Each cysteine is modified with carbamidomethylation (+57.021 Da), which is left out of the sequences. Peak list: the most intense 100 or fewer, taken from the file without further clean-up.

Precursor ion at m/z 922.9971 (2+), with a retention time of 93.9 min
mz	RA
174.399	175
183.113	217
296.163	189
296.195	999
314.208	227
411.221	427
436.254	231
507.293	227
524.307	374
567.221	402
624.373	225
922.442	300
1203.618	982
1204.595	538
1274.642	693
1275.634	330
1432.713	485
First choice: VTLVSAAPEK(prop)LICEMK
ID confidence: very weak, 35%
Fragment matches: 567.221 y4, 1203.618 y9, 1274.642 y10, 1432.713 y12, 314.208 b3, 183.113 b2-18, 296.195 b3-18, 624.373 b7-18, 411.221 int. PEK(prop), 524.307 int. PEK(prop)L

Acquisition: The biological material was derived from Mus musculus. The study follows how protein lysine acetylation changes during differentiation of mouse 3T3-L1 preadipocytes into mature adipocytes. Cells were sampled at the start of differentiation (day 0), an intermediate stage (day 5) and a terminal stage (day 10) in triplicate, and acetylated peptides were enriched and quantified label-free. Sample conditions: strain: 3T3-L1; material: differentiating adipocyte cells; extract: acetyl-lysine peptide immunoaffinity enrichment. The digest was prepared with trypsin. The experiment used Q Exactive HF as its mass spectrometer.